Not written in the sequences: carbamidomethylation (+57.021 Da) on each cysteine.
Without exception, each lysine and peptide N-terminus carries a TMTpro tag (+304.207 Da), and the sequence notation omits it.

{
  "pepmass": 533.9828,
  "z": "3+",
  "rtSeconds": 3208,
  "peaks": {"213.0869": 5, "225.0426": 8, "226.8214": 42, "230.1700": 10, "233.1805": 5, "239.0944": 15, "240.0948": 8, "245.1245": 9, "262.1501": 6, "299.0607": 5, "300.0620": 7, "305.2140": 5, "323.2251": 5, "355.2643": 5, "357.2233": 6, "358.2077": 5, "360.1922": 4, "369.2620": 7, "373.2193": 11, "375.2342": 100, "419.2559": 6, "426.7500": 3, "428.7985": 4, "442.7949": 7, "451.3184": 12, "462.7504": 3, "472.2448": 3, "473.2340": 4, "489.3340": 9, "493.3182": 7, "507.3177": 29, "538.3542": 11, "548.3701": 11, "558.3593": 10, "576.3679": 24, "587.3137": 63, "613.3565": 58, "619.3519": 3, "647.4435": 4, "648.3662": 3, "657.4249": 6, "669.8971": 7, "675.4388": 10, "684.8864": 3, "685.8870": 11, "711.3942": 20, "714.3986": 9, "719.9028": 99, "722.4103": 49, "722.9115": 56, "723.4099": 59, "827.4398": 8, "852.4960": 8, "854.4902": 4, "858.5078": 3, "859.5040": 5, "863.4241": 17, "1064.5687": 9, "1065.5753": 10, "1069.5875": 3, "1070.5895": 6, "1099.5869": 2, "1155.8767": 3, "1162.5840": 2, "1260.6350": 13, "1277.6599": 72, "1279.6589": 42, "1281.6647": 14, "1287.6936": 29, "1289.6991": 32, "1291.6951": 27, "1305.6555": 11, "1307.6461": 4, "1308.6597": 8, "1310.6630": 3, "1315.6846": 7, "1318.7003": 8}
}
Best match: KFEPDLSR
Reliability: very likely, 95%
Close rivals: none in contention
Mods: only the fixed ones
Explained intensity: 26%
Bonds covered: 5 of 7
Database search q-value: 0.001
Source protein: Uncharacterized protein (Bd3433, Q6MHV2)
Protein positions: 208-215
Neutral mass: 1598.927 Da
Order taken from the database: P4-D5, S7-R8
What each peak is: 245.12 is y_2-NH3; 262.15 is y_2; 305.21 is cleaved tag; 357.22 is y_3-H2O; 358.21 is y_3-NH3; 369.26 is b_1^2; 375.23 is y_3; 442.79 is b_2^2; 473.23 is y_4-NH3; 507.32 is b_3^2; 587.31 is y_5; 613.36 is b_5^2; 669.90 is b_6^2; 863.42 is y_7

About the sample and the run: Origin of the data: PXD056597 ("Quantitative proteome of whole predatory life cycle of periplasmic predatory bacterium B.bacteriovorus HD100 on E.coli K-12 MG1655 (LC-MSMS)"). Derived from Bdellovibrio bacteriovorus HD100. Sample conditions: strain: HD100 and K-12 MG1655; material: cell pellet; genotype: wild type; medium: Ca/HEPES buffer. Proteolysis: trypsin. Spectra from Orbitrap Fusion Lumos.